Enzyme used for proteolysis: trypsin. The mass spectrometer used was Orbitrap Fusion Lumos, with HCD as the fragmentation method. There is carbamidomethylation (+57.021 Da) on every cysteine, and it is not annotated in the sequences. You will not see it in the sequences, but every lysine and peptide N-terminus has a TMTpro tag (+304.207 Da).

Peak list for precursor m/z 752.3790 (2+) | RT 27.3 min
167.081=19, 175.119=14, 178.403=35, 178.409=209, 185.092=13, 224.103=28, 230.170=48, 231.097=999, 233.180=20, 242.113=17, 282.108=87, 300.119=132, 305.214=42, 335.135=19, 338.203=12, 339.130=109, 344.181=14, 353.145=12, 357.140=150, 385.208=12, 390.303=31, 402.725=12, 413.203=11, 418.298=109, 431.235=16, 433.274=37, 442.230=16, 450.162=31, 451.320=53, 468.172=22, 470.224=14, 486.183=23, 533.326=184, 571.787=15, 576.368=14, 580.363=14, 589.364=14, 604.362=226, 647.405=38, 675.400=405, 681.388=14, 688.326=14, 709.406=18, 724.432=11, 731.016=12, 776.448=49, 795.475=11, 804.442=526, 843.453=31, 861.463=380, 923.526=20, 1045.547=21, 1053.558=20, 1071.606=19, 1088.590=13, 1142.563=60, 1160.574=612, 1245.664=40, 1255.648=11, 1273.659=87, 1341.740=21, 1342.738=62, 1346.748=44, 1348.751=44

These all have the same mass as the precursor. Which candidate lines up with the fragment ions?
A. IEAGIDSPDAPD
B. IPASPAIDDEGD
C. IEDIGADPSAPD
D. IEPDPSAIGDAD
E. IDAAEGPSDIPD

Answer: E

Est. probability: 0.99
Fragment annotation: {"167.081": "int(PS-H2O)", "185.092": "int(PS)", "224.103": "int(GPS-H2O)", "231.097": "y2", "242.113": "int(GPS)", "282.108": "int(PSD-H2O)", "300.119": "int(PSD)", "305.214": "intact tag", "344.181": "y3", "357.140": "int(GPSD)", "390.303": "a1", "413.203": "int(PSDI)", "418.298": "b1", "533.326": "b2", "576.368": "a3", "604.362": "b3", "647.405": "a4", "675.400": "b4", "776.448": "a5", "804.442": "b5", "843.453": "b6-H2O", "861.463": "b6", "1045.547": "b8", "1142.563": "b9-H2O", "1160.574": "b9", "1245.664": "a10", "1255.648": "b10-H2O", "1273.659": "b10"}